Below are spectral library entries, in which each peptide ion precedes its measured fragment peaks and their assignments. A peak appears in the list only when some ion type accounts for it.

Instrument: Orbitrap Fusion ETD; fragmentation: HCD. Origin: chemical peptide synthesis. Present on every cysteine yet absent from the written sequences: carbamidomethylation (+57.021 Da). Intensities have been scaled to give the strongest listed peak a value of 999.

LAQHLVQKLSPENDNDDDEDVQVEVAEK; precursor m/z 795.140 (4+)
<pre>
	'101.071','113' = immonium Q
	'102.055','113' = immonium E
	'110.071','121' = immonium H
	'129.102','131' = y1-H2O
	'147.113','293' = y1
	'228.134','114' = internal-VQ
	'229.118','103' = internal-VE
	'244.094','67' = internal-EN
	'251.152','85' = internal-HL
	'258.144','106' = y2-H2O
	'276.156','156' = y2
	'347.193','554' = y3
	'392.713','102' = y7-H2O++
	'446.262','256' = y4
	'459.781','87' = b8++
	'557.289','119' = y5-H2O
	'559.839','363' = b10++
	'563.334','312' = b5
	'575.301','675' = y5
	'662.403','280' = b6
	'672.884','151' = b12++
	'674.371','967' = y6
	'721.347','327' = b19+++
	'721.672','104' = b19+++ M+1
	'784.419','96' = y7-H2O
	'785.405','420' = y7-NH3
	'787.412','311' = b14++
	'790.460','141' = b7
	'802.431','999' = y7
	'901.498','473' = y8
	'959.464','322' = b17++
	'959.972','629' = b17++ M+1
	'960.461','375' = b17++ M+2
	'1016.518','753' = y9
	'1016.996','296' = b18++
	'1017.502','415' = b18++ M+1
	'1118.667','348' = b10
	'1130.017','113' = b20-H2O++
	'1130.515','270' = b20-H2O++ M+1
	'1139.017','726' = b20++
	'1145.568','96' = y10
</pre>
Conf.: 0.90

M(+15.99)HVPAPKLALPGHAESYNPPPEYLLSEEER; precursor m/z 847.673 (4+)
<pre>
	'136.075','107' = immonium Y
	'175.118','58' = y1
	'195.113','48' = internal-PP
	'221.102','85' = b2-CH4SO
	'227.102','50' = internal-PE
	'285.101','267' = b2
	'304.161','89' = y2
	'320.171','112' = b3-CH4SO
	'324.155','55' = internal-PPE
	'384.169','698' = b3
	'421.208','85' = internal-PPPE
	'523.361','54' = internal-PKLAL
	'537.809','56' = b10++
	'552.260','130' = b5
	'562.246','55' = y4
	'584.274','50' = y9++
	'600.302','56' = internal-PPEYL
	'632.807','83' = y10++
	'643.993','329' = b18+++
	'649.278','311' = y5
	'676.348','91' = b19+++
	'681.331','651' = y11++
	'729.858','966' = y12++
	'762.359','347' = y6
	'817.924','47' = b16-H2O++
	'826.935','59' = b16++
	'827.426','52' = b16++ M+1
	'875.446','156' = y7
	'899.452','99' = b17-H2O++
	'908.469','108' = b17++
	'956.472','62' = b18-H2O++
	'965.485','999' = b18++
	'1010.615','45' = b10-CH4SO
	'1014.006','83' = b19++
	'1038.509','156' = y8
	'1074.607','115' = b10
	'1149.544','84' = y9-H2O
	'1167.557','73' = y9
	'1264.604','628' = y10
	'1361.656','416' = y11
</pre>
Conf.: 0.99